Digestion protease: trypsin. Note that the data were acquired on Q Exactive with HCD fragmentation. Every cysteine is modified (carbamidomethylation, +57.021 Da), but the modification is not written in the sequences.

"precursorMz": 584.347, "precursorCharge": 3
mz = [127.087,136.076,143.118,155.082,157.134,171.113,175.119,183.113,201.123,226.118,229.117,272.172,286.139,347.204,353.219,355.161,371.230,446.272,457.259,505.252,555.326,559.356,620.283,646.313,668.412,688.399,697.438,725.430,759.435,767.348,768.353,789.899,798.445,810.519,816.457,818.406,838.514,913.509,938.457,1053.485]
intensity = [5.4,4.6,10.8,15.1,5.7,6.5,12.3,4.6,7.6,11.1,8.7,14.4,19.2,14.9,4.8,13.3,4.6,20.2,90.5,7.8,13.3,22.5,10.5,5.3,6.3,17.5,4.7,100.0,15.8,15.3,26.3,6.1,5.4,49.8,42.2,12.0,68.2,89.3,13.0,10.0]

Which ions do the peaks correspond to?
* 175.119 = y1 +R
* 446.272 = y4 +ISA
* 559.356 = y5 +L
* 688.399 = y6 +E
* 759.435 = y7 +A
* 816.457 = y8 +G
* 913.509 = y9 +P
* 457.259 = y9(2+)
* 555.326 = b5
* 668.412 = b6 +L
* 725.430 = b7 +G
* 838.514 = b8 +L
* 798.445 = y8-18
* 697.438 = a7
* 810.519 = a8
* 127.087 = internal PG-28
* 143.118 = internal LG-28
* 155.082 = internal PG
* 171.113 = internal LG
* 183.113 = internal IS-18
* 201.123 = internal IS
* 226.118 = internal PGA
* 286.139 = internal VGE
* 355.161 = internal PGAE

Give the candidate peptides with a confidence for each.
RVGELLGLPGAELISAR - secure, 99%

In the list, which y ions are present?
y1, y4, y5, y6, y7, y8 and y9.

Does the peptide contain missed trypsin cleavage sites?
The missed-cleavage count is 1, with no cut after R1.

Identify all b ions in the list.
b5, b6, b7 and b8.